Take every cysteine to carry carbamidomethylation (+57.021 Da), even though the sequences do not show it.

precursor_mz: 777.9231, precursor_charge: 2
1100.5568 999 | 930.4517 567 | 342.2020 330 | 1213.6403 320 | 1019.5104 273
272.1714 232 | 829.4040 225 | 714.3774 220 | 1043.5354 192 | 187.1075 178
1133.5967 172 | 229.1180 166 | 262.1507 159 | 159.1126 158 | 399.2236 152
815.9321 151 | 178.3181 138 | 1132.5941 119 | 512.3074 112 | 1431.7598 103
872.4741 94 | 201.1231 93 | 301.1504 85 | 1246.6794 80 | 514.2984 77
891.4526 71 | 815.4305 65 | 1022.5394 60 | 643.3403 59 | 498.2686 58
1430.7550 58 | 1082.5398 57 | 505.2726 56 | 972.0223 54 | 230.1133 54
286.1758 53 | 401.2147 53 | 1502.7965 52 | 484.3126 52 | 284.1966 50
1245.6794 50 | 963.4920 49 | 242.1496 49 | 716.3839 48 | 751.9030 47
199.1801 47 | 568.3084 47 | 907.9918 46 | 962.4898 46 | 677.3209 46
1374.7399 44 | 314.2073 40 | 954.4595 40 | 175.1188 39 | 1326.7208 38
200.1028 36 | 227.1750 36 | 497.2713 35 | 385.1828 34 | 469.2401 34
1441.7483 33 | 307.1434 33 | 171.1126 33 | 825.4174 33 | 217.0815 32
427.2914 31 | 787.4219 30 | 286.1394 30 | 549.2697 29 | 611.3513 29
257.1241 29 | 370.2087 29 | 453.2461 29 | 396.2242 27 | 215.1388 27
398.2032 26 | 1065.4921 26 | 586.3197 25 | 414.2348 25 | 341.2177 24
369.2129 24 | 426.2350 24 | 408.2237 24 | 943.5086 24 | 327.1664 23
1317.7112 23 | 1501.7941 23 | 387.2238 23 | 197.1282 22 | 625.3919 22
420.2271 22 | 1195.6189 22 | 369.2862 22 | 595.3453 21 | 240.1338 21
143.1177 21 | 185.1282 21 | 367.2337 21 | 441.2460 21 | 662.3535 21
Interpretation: IDILGLTDAEIEPR, high, 99%
Chemical formula: C68H115N17O24
Monoisotopic mass: 1553.8301 Da
Mass error: +1.0 ppm
Backbone bonds with an ion: 13 of 13
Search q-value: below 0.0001
Residues whose order the peaks leave open: none
Identified fragments:
143.1177 internal-LG-CO
171.1126 internal-LG
175.1188 y1
197.1282 internal-LT-H2O
199.1801 internal-IL-CO
201.1231 a2
215.1388 internal-LT
217.0815 internal-TD
227.1750 internal-IL
229.1180 b2
272.1714 y2
284.1966 internal-ILG
314.2073 a3
342.2020 b3
399.2236 internal-DILG
401.2147 y3
484.3126 a5
497.2713 y4-NH3
512.3074 b5
514.2984 y4
625.3919 b6
643.3403 y5
714.3774 y6
829.4040 y7
930.4517 y8
1043.5354 y9
1082.5398 y10-H2O
1100.5568 y10
1213.6403 y11
1326.7208 y12
1441.7483 y13
Another precursor seems to contribute: SVVTGAAIGAAGGALLGALTGDKDSR [z=3] - b2 187.1075, y2 262.1507, b3 286.1758, b4 387.2238, y4 505.2726, b7 586.3197, y6 677.3209, y8 891.4526, y9 962.4898, y10 1019.5104, y11 1132.5941, y12 1245.6794, y15 1430.7550, y16 1501.7941

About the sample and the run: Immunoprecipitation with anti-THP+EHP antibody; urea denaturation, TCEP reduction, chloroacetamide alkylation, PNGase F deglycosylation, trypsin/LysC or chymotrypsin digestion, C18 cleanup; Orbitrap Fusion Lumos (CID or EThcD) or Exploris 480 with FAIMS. enzyme=trypsin. Method used for fragmentation: HCD.